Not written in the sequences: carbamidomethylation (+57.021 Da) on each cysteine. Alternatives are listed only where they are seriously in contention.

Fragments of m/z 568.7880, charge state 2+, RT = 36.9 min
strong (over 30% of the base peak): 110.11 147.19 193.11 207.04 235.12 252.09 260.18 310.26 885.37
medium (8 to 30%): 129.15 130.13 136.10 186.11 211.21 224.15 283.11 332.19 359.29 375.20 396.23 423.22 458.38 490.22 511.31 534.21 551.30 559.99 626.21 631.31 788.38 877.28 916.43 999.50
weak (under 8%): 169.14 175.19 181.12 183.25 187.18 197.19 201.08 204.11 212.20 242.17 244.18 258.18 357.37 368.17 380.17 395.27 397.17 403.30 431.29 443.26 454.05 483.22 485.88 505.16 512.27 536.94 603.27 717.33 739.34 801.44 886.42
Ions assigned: 147.19 [y1+] | 260.18 [y2+] | 375.20 [y3+] | 490.22 [y4+] | 603.27 [y5+] | 717.33 [y6+] | 359.29 [y6++] | 788.38 [y7+] | 885.37 [y8+] | 443.26 [y8++] | 999.50 [y9+] | 252.09 [b2+] | 534.21 [b5+] | 877.28 [b8+] | 129.15 [y1-H2O+] | 242.17 [y2-H2O+] | 235.12 [b2-NH3+] | 332.19 [b3-NH3+] | 403.30 [b4-NH3+] | 224.15 [a2+] | 559.99 [prec-H2O++] | 886.42 [y8+ isotope]
Likeliest peptide: HNPANIDDLK - 99%
Elemental formula: C48H77N15O17
Precursor mass error: -0.6 ppm
Matched intensity: 48%
Bond coverage: 9 of 9
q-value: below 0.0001

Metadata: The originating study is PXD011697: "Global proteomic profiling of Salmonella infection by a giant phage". organism=Salmonella phage SPN3US. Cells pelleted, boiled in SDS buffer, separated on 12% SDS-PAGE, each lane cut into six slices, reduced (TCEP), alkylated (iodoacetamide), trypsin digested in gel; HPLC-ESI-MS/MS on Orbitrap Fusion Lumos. Sample conditions: material: cells; medium: M9CA medium with glucose. The digesting enzyme was trypsin. Instrument for these spectra: Orbitrap Fusion Lumos. MS2 resolution: low (0.5 m/z tolerance).